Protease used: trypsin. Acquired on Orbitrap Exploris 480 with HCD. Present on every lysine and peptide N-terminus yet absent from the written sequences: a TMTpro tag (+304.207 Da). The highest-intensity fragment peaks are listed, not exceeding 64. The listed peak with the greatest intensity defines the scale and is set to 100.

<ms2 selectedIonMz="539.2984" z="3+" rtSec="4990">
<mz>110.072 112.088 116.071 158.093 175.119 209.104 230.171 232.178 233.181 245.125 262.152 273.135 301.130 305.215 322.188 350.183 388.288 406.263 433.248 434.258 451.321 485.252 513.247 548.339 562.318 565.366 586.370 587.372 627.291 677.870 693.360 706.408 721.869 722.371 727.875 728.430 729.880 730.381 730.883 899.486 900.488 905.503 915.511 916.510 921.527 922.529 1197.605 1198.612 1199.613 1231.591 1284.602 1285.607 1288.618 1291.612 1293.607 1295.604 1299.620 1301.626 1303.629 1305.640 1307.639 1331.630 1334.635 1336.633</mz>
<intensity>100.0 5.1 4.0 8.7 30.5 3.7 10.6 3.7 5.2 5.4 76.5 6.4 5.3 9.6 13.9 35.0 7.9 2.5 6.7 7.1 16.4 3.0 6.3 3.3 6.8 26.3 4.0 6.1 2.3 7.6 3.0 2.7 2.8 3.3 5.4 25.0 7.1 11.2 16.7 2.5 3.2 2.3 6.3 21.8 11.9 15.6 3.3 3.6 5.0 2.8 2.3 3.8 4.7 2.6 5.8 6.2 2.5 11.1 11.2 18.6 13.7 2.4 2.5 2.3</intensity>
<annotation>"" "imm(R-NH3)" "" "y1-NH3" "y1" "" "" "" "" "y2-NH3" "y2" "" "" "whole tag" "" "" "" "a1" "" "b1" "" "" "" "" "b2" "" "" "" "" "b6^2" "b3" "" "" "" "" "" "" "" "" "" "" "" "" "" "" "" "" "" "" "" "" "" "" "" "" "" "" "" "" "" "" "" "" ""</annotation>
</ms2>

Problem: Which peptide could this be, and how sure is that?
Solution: EQMKNDSR
Chance of being right: 99%

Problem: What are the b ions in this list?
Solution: b1, b2, b3 and b6.

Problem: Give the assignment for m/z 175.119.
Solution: The ion y1 accounts for m/z 175.119: the last residue (R), charge 1+.

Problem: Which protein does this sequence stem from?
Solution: Asparagine--tRNA ligase, cytoplasmic (Nars1, Q8BP47), residues 84 to 91.